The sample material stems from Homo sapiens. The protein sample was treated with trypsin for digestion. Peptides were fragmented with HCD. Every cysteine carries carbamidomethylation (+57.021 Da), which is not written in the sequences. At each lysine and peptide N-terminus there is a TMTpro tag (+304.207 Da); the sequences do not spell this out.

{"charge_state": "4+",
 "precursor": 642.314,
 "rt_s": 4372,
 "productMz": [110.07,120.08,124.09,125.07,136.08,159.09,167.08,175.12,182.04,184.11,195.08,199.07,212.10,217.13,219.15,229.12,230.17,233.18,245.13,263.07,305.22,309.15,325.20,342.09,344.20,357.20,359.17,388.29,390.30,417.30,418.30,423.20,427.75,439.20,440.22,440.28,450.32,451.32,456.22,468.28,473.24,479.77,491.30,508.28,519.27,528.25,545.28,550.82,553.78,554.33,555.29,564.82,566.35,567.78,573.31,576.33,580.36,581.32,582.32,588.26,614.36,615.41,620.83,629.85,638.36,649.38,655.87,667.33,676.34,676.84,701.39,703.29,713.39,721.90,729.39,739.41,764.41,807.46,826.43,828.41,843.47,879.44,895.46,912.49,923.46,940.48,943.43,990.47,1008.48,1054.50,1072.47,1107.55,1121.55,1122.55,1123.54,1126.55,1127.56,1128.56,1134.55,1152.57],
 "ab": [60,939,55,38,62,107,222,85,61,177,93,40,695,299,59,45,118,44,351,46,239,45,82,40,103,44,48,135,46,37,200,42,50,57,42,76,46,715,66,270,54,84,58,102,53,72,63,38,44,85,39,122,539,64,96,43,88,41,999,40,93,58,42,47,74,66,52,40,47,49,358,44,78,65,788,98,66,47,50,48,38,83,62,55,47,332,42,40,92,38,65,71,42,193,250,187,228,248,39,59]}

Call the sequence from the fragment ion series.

The neutral mass of the precursor (m/z 642.314, 4+) is 2565.227 Da.

y series from the C-terminal end, starting value H2O + H+ (19.018):
y1 451.32: +432.30 = K(+304.21)
y2 566.35: +115.03 = D
y3 713.39: +147.04 = M(+15.99)
y4 828.41: +115.02 = D
y5 943.43: +115.02 = D
y6 1072.47: +129.04 = E
End of the y ladder to MH+: 1493.76 = unidentified residues

With a proton (1.007) as the starting point, the b ladder from the N-terminus reads:
b1 468.28: +467.27 = Y with the terminal +304.21
b2 582.32: +114.04 = N
b3 729.39: +147.07 = F
b4 826.43: +97.04 = P
b5 940.48: +114.05 = N

b 940.48 plus y 1072.47 differs from the neutral mass plus two protons by 554.29 = unidentified residues

Sequence with mass gaps: YNFPN[554.29 Da]EDDM[+15.9949]DK.

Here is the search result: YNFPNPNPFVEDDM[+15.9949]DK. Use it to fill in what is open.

- PNPFV: calculated 554.285, observed 554.29
Peptide mass: 2565.234 Da (calculated).

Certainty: 99%
Peak annotations:
- 120.08: imm(F)
- 136.08: imm(Y)
- 184.11: int PN-CO
- 212.10: int PN
- 217.13: int FP-CO
- 229.12: int VE
- 245.13: int FP
- 263.07: int DM[+15.9949]
- 305.22: cleaved tag
- 309.15: int PNP
- 325.20: y3-CH4SO++
- 344.20: int PFV
- 357.20: y3++
- 359.17: int NFP
- 423.20: int PNPN
- 440.28: a1+
- 451.32: y1+
- 456.22: int FPNP
- 468.28: b1+
- 473.24: int PFVE
- 554.33: a2+
- 555.29: int PNPFV
- 566.35: y2+
- 582.32: b2+
- 649.38: y3-CH4SO+
- 701.39: a3+
- 703.29: int PFVEDD
- 713.39: y3+
- 729.39: b3+
- 764.41: y4-CH4SO+
- 826.43: b4+
- 828.41: y4+
- 879.44: y5-CH4SO+
- 912.49: a5+
- 923.46: b5-NH3+
- 940.48: b5+
- 943.43: y5+
- 1008.48: y6-CH4SO+
- 1072.47: y6+
- 1107.55: y7-CH4SO+
- 1134.55: b7-NH3+